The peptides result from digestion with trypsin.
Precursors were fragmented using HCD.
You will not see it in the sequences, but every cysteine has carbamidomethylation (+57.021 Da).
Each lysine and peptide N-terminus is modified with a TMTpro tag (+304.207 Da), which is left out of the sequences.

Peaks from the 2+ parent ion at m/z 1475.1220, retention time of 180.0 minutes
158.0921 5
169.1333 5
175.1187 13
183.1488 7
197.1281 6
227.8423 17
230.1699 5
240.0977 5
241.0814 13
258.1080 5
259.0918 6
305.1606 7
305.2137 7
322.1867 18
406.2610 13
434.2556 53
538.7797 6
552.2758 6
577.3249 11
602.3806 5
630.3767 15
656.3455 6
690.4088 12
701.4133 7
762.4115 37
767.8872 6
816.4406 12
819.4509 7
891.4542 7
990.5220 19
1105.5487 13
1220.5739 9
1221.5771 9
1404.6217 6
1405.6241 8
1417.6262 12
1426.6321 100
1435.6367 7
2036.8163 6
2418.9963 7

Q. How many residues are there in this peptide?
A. 22 residues in total.

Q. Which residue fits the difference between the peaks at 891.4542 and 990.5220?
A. A difference of 99.0678 is observed; it matches valine (V), residue mass 99.0684.

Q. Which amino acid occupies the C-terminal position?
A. It is arginine (R).

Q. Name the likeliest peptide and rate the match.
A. EPVADEEEEDS[+79.9663]DDDVEPITEFR
Assignment confidence: 99%

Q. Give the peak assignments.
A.
- 158.0921: y1-NH3
- 169.1333: PV-CO internal
- 175.1187: y1
- 197.1281: PV internal
- 241.0814: EE-H2O internal
- 259.0918: EE internal
- 305.1606: y2-NH3
- 305.2137: whole tag
- 322.1867: y2
- 406.2610: a1
- 434.2556: b1
- 552.2758: y4
- 602.3806: a3
- 630.3767: b3
- 701.4133: b4
- 762.4115: y6
- 816.4406: b5
- 891.4542: y7
- 990.5220: y8
- 1105.5487: y9
- 1220.5739: y10
- 1221.5771: y10 isotope
- 1404.6217: y12-H3PO4
- 1405.6241: y12-H3PO4 isotope